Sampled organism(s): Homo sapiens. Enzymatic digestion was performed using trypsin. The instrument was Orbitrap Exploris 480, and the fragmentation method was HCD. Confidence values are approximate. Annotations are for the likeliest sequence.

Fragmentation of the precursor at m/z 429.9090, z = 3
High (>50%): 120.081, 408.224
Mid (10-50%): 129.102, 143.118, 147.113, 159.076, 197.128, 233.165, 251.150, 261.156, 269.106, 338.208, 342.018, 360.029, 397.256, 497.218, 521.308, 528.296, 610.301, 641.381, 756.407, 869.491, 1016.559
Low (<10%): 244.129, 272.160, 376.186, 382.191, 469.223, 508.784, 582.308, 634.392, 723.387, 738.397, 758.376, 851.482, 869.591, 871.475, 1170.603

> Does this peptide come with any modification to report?
None.

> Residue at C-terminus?
Residue: lysine (K).

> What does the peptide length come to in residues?
It has 11 residues.

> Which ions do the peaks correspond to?
120.081 -> immonium F | 129.102 -> y1-H2O | 147.113 -> y1 | 159.076 -> b2 | 251.150 -> int(HL) | 269.106 -> int(MH) | 272.160 -> b3 | 376.186 -> int(FLD) | 382.191 -> int(LMH) | 397.256 -> y3 | 497.218 -> int(DLMH) | 508.784 -> y8++ | 528.296 -> y4 | 641.381 -> y5 | 738.397 -> y6-H2O | 756.407 -> y6 | 851.482 -> y7-H2O | 869.491 -> y7 | 1016.559 -> y8

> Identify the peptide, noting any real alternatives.
TGIFLDLMHLK
Confidence in the match: 99%

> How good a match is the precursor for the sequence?
The mass error is -0.4 ppm, as the calculated m/z is 429.9092.

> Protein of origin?
X-ray repair cross-complementing protein 6 (XRCC6, P12956), residues 196 to 206.

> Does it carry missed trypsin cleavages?
None present.

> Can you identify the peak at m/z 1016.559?
m/z 1016.559 corresponds to y8, i.e. the last 8 residues (FLDLMHLK), charge 1+.